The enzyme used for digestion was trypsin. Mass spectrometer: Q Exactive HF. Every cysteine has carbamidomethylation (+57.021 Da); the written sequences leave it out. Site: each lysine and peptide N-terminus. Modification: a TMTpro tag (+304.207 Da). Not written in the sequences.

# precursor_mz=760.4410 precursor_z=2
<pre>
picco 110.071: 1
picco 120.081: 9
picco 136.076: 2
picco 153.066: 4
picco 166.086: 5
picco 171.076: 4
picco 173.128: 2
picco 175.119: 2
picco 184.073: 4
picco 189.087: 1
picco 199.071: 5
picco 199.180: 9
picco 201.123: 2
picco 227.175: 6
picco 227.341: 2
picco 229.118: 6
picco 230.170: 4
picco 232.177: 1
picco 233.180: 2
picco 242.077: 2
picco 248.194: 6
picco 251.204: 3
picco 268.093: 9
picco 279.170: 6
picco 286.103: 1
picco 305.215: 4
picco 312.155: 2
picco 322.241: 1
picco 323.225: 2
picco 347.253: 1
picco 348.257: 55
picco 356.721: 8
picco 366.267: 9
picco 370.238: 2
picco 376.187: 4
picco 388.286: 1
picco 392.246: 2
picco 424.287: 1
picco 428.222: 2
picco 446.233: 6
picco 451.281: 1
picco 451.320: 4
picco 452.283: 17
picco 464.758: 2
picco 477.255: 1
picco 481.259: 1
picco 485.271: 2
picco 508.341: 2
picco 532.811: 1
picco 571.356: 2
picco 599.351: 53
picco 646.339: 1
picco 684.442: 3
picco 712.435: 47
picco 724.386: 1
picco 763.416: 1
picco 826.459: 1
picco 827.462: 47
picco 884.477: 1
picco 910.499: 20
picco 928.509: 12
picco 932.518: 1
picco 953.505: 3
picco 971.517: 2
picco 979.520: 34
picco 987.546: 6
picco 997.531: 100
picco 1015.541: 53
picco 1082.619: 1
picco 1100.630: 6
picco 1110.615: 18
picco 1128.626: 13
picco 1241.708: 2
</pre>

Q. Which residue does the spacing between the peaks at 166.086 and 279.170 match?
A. The two peaks differ by 113.084; this matches leucine or isoleucine (L/I), residue mass 113.084.

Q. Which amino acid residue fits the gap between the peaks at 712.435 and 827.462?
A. Spacing 115.027 -> aspartate (D), residue mass 115.027.

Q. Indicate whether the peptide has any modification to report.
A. No reportable modification.

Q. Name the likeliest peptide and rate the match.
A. FFIDTSIILF, secure, 99%

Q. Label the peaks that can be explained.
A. 166.086 = y1; 279.170 = y2; 452.283 = b1; 599.351 = b2; 712.435 = b3; 827.462 = b4; 928.509 = b5; 1015.541 = b6; 1128.626 = b7; 1241.708 = b8; 910.499 = b5-H2O; 997.531 = b6-H2O; 1110.615 = b7-H2O; 424.287 = a1; 571.356 = a2; 684.442 = a3; 987.546 = a6; 1100.630 = a7; 171.076 = internal TS-H2O; 173.128 = internal SI-CO; 189.087 = internal TS; 199.180 = internal II-CO; 201.123 = internal SI; 227.175 = internal II; 229.118 = internal ID; 376.187 = internal FID; 120.081 = imm(F); 305.215 = intact tag

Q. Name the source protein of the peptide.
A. Guanine nucleotide-binding protein G(o) subunit alpha (Gnao1, P59215), residues 259 to 268 (not unique: other genes encoding it, 2).

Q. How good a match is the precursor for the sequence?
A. The theoretical value, m/z 760.4402, yields a relative error of +1.0 ppm.